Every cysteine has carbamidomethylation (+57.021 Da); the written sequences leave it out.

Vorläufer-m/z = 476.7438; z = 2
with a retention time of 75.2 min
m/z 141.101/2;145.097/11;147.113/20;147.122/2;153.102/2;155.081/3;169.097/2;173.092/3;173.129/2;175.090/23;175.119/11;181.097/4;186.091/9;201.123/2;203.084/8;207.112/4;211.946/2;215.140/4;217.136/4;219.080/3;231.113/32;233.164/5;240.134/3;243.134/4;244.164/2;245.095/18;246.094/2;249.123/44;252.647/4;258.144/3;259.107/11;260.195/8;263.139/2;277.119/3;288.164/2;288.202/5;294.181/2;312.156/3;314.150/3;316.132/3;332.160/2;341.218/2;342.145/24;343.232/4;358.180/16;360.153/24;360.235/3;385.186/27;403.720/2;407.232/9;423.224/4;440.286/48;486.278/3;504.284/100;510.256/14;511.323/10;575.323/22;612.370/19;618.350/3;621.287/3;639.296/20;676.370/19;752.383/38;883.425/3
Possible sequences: {"EFTAPM[Oxidation]LK": "99%"}
Mods: oxidation on M6; Molecular formula: C43H69N9O13S; Matched intensity: 52%; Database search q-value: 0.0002; Precursor neutral mass: 951.473 Da; Order not fixed by the main ion series: E1-F2
Annotation:
y1	147.113
a2	249.123
y4 2+	252.647
b2-H2O	259.107
y2	260.195
b2	277.119
y5 2+	288.164
internal-APM[Oxidation]	316.132
y3-CH4SO	343.232
internal-PM[Oxidation]L	358.180
b3-H2O	360.153
y3	407.232
y4-CH4SO	440.286
y4-H2O	486.278
y4	504.284
y5-CH4SO	511.323
y5	575.323
y6-CH4SO	612.370
y6	676.370

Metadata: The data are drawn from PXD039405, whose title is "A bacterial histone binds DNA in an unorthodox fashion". Sample details: organism: Bdellovibrio bacteriovorus; material: cells; extract: whole cell extract; method: Q Exactive, HCD, 120 min gradient. The sample was digested using trypsin. Fragmentation type: HCD.